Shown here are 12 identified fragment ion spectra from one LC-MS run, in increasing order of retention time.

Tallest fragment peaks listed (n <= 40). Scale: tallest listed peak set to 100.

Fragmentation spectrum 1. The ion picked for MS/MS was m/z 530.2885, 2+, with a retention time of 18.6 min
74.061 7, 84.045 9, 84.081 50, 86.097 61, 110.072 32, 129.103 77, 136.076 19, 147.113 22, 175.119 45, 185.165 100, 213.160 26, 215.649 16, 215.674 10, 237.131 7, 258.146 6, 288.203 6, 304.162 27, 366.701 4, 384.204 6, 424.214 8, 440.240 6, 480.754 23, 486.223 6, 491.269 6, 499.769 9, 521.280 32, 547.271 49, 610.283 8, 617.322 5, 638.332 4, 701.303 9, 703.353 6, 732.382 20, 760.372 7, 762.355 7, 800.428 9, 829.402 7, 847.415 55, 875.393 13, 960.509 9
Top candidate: VLDGKPSSEK (prob. 0.99)
Mods: none
Fragment ions: Imm-E-18 (84.045) | Imm-K-17 (84.081) | Imm-L/I (86.097) | y1-18 (129.103) | y1 (147.113) | a2 (185.165) | b2 (213.160) | y2-18 (258.146) | y7^2 (366.701) | b8-17^2 (384.204) | y8^2 (424.214) | y9^2 (480.754) | precursor-18^2 (521.280) | y5 (547.271) | y7 (732.382) | y8-18 (829.402) | y8 (847.415) | y9 (960.509)

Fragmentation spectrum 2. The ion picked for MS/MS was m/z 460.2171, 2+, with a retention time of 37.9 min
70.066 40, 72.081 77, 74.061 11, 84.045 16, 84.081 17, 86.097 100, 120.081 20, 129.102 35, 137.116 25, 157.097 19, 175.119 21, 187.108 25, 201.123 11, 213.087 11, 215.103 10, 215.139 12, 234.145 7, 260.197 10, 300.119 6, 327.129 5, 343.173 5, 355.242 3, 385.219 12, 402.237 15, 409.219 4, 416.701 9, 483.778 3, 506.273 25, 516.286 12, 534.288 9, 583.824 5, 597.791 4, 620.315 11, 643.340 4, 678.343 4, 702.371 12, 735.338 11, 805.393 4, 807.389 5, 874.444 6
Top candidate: SPDNPFSR (prob. 0.99)
Mods: none
Fragment ions: Imm-P (70.066) | Imm-F (120.081) | a2 (157.097) | y1 (175.119) | b3 (300.119) | internal PDN (327.129) | y3 (409.219) | y7^2 (416.701) | y4 (506.273) | y5 (620.315) | y6 (735.338)

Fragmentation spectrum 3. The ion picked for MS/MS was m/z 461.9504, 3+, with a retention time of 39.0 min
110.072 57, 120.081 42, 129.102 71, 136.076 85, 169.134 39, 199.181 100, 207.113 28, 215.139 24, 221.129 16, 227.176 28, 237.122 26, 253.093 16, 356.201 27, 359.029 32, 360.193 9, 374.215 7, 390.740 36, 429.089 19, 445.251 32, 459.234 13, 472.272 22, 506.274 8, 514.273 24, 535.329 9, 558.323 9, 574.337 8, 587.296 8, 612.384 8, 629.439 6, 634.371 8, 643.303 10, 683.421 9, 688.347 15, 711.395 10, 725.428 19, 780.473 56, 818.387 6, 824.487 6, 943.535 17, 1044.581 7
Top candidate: LIITYPATVHKK (prob. 0.99)
Mods: none
Fragment ions: Imm-H (110.072) | y1-18 (129.102) | Imm-Y (136.076) | a2 (199.181) | internal IT (215.139) | b2 (227.176) | y7^2 (390.740) | y8^2 (472.272) | internal PATVH (506.274) | y5 (612.384) | internal PATVHK (634.371) | y6 (683.421) | y7 (780.473) | y8 (943.535) | y9 (1044.581)

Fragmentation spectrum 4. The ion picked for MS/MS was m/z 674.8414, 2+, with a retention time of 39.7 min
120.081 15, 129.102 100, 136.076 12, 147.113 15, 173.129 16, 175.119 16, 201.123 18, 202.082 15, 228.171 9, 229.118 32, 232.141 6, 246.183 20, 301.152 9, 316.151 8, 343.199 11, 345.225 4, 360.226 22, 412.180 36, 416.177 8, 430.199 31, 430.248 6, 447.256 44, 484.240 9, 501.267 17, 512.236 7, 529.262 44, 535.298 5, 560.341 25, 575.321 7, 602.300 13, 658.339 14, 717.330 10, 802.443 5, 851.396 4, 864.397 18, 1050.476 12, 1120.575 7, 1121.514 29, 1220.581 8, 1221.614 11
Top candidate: KVAWFDQQNGR (prob. 0.99)
Mods: none
Fragment ions: Imm-F (120.081) | y1 (175.119) | b2 (228.171) | y2 (232.141) | y5 (602.300) | y6 (717.330) | y7 (864.397) | y8 (1050.476) | y9 (1121.514) | y10 (1220.581)

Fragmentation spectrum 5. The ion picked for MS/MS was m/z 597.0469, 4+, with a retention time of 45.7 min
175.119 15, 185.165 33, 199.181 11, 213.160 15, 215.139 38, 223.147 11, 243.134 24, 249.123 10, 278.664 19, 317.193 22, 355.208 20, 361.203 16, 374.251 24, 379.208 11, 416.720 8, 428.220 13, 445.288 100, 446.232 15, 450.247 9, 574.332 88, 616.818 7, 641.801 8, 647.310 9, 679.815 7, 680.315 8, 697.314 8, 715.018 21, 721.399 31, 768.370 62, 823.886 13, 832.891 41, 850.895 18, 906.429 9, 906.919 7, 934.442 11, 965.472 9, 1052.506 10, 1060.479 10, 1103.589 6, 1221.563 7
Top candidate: LESVRDKFQETSDEFEAARK (prob. 0.99)
Mods: none
Fragment ions: a2 (215.139) | y4^2 (223.147) | b2 (243.134) | y5-18^2 (278.664) | y6^2 (361.203) | y3 (374.251) | y7-18^2 (416.720) | y4 (445.288) | y5 (574.332) | b10^2 (616.818) | y11^2 (641.801) | y12-17^2 (697.314) | y18^3 (715.018) | y6 (721.399) | b13^2 (768.370) | b14-18^2 (823.886) | b14^2 (832.891) | b15^2 (906.429) | y8 (965.472) | y9 (1052.506) | b9 (1103.589)

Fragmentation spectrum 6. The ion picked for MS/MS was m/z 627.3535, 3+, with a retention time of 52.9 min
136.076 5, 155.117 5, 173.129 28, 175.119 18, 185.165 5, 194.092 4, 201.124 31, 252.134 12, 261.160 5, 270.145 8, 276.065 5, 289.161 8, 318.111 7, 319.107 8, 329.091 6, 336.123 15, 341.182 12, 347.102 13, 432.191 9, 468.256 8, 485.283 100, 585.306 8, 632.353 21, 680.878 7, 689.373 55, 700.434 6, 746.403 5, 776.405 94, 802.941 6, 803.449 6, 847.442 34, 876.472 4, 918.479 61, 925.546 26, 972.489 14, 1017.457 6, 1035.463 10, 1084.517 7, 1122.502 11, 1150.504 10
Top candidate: KFLMYGSKPQVAEIIR (prob. 0.90)
Mods: none
Fragment ions: Imm-Y (136.076) | y1 (175.119) | b4-17^2 (252.134) | y12^2 (680.878) | y6 (700.434) | y13^2 (746.403) | y14^2 (802.941) | y14^2 isotope (803.449) | y15^2 (876.472) | y8 (925.546)

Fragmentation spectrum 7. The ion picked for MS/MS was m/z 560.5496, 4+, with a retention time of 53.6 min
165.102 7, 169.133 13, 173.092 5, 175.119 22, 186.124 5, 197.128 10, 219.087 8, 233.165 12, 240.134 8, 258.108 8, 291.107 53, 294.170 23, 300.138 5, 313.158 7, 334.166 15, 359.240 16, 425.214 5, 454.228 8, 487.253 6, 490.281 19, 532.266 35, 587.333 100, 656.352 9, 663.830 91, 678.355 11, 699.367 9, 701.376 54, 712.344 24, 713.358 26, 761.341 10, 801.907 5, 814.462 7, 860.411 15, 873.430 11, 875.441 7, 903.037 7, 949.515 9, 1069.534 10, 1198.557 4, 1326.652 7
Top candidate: KEAGTKEEPVAADVINPMALR (prob. 0.99)
Mods: none
Fragment ions: internal PV-28 (169.133) | y1 (175.119) | internal PV (197.128) | b2-18 (240.134) | internal EAG (258.108) | y5^2 (294.170) | internal PMA (300.138) | y3 (359.240) | internal PVAAD (454.228) | b5 (487.253) | y4 (490.281) | y5 (587.333) | b13^2 (663.830) | y6 (701.376) | b14^2 (713.358) | y7 (814.462) | b8 (873.430) | b13 (1326.652)

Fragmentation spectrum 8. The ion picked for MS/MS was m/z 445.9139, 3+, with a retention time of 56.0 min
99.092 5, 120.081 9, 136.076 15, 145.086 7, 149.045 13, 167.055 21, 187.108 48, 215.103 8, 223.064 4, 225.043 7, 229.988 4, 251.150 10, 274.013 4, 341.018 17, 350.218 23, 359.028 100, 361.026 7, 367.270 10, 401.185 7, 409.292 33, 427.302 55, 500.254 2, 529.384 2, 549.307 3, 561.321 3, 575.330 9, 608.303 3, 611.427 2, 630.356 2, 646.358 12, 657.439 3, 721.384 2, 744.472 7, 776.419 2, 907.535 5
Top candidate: DVDVYSQILRK (prob. 0.99)
Mods: none
Fragment ions: Imm-Y (136.076) | a2 (187.108) | b2 (215.103) | y4 (529.384) | y9^2 (561.321) | y5 (657.439) | y6 (744.472) | y7 (907.535)

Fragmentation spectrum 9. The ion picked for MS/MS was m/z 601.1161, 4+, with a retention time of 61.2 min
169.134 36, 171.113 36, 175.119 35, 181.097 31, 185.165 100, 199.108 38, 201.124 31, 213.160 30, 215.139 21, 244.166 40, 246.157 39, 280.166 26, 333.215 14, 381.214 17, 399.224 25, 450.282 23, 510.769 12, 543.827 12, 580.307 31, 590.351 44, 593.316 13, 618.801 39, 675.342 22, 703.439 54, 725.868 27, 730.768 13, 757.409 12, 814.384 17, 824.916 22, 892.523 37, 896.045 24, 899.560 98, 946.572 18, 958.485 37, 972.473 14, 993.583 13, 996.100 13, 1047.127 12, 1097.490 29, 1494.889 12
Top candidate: VIPTVTPAKPKQEIPVLGSISVK (prob. 0.90)
Mods: none
Fragment ions: a2 (185.165) | b2 (213.160) | y4-17^2 (215.139) | y3 (333.215) | internal PTVT (399.224) | y9^2 (450.282) | y6 (590.351) | y7 (703.439) | y17^2 (896.045) | y9 (899.560) | y18^2 (946.572) | y19^2 (996.100) | y14 (1494.889)

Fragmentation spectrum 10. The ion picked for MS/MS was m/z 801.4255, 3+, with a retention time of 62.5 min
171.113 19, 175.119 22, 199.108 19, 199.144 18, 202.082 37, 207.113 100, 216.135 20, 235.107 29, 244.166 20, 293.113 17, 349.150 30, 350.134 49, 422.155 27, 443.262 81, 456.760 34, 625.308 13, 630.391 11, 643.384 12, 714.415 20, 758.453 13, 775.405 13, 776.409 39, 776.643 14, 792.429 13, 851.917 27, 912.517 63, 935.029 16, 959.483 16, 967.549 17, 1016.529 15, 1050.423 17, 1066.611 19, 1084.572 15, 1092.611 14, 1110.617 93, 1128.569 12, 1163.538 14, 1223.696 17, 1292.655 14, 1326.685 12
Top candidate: SFDANGASTLSKLPTPTASLPAQK (prob. 0.90)
Mods: none
Fragment ions: internal PT-28 (171.113) | internal PT (199.108) | a2 (207.113) | internal SK (216.135) | b2 (235.107) | b3 (350.134) | y4 (443.262) | y9^2 (456.760) | y6 (643.384) | y7 (714.415) | y9 (912.517) | y22^2 (1084.572) | y11-18 (1092.611) | y11 (1110.617) | b23^2 (1128.569) | y12 (1223.696) | b13 (1292.655)

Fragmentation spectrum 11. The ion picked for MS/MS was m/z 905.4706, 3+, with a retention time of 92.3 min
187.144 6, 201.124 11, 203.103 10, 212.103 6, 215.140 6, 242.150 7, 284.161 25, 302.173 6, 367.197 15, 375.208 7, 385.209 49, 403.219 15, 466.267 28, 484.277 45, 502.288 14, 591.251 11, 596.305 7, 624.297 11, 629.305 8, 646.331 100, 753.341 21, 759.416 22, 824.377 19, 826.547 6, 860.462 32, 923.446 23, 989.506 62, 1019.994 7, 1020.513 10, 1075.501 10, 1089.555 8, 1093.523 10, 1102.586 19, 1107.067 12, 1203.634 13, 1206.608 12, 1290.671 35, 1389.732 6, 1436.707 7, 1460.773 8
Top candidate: TTVTVPSDGGPIEAVSTIETLPSWTR (prob. 0.99)
Mods: none
Fragment ions: internal TI-28 (187.144) | internal TV (201.124) | b2 (203.103) | internal GGP (212.103) | internal TI (215.140) | b3-18 (284.161) | b3 (302.173) | b4-18 (385.209) | b4 (403.219) | b5-18 (484.277) | b5 (502.288) | y5-17 (629.305) | y5 (646.331) | y6 (759.416) | y7 (860.462) | y8 (989.506) | y9 (1102.586) | y21^2 (1107.067) | y10 (1203.634) | y11 (1290.671) | y12 (1389.732) | y13 (1460.773)

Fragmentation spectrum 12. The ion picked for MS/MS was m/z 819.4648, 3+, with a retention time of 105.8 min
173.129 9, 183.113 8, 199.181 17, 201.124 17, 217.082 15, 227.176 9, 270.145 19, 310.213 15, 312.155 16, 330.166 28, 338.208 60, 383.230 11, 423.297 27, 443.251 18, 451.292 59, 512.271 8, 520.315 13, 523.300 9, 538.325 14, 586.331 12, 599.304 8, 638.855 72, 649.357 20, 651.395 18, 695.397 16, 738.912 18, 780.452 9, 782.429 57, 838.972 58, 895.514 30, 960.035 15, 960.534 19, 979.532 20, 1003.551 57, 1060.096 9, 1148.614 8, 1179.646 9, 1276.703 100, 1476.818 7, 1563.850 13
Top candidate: [-17.0265]-QIIISEIISSLPSIVNDKYGRK (prob. 0.99)
Mods: cyclisation to pyroglutamate on the N-terminus
Fragment ions: internal IS-28 (173.129) | internal IS-18 (183.113) | internal II-28 (199.181) | internal IS (201.124) | internal SE (217.082) | internal II (227.176) | a3 (310.213) | internal ISE-18 (312.155) | internal ISE (330.166) | b3 (338.208) | a4 (423.297) | internal IISE (443.251) | b4 (451.292) | b5-18 (520.315) | y4 (523.300) | b5 (538.325) | y11^2 (638.855) | b6-18 (649.357) | y5 (651.395) | y12^2 (695.397) | y13^2 (738.912) | b7 (780.452) | y14^2 (782.429) | y15^2 (838.972) | y16^2 (895.514) | y17^2 (960.035) | y17^2 isotope (960.534) | y8 (979.532) | y18^2 (1003.551) | y19^2 (1060.096) | y10 (1179.646) | y11 (1276.703) | y13 (1476.818) | y14 (1563.850)

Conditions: Sample origin: Mus musculus. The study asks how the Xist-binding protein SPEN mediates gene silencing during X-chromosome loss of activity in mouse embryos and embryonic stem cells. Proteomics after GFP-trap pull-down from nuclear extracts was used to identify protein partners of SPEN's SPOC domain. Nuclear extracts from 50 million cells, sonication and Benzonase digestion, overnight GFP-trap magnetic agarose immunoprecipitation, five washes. Experimental condition: material: nuclear extract; extract: GFP-trap immunoprecipitate. The digesting enzyme was trypsin. Which instrument and fragmentation? Q Exactive HF-X and HCD.